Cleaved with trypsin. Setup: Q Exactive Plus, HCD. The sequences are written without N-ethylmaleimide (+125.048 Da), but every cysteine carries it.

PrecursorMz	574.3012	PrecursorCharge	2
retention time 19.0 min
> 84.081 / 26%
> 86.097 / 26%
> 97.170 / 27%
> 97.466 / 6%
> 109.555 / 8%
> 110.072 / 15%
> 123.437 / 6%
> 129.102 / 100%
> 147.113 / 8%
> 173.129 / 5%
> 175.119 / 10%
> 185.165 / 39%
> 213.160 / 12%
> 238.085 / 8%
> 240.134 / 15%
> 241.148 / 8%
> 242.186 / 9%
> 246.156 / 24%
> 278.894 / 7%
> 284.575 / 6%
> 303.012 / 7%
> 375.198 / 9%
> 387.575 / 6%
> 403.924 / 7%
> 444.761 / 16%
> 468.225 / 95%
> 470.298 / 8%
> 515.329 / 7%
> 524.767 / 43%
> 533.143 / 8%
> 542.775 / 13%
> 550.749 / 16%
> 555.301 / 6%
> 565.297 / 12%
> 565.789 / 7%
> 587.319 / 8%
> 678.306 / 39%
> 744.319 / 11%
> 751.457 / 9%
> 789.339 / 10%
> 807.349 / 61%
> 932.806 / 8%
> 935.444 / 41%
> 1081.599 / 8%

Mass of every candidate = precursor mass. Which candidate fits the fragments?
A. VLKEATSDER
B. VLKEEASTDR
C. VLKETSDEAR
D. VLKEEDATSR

C
Matched b and y ions stand at 8 for A, 8 for B, 10 for C and 8 for D.

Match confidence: very high, 99%
Annotation: 468.225 = y8^2, 807.349 = y7, 524.767 = y9^2, 935.444 = y8, 185.165 = a2, 678.306 = y6, 84.081 = immonium K-NH3, 86.097 = immonium L/I, 246.156 = y2, 213.160 = b2, 565.297 = parent-H2O^2, 175.119 = y1, 789.339 = y7-H2O, 375.198 = y3, 242.186 = internal LK, 470.298 = b4, 565.789 = parent-NH3^2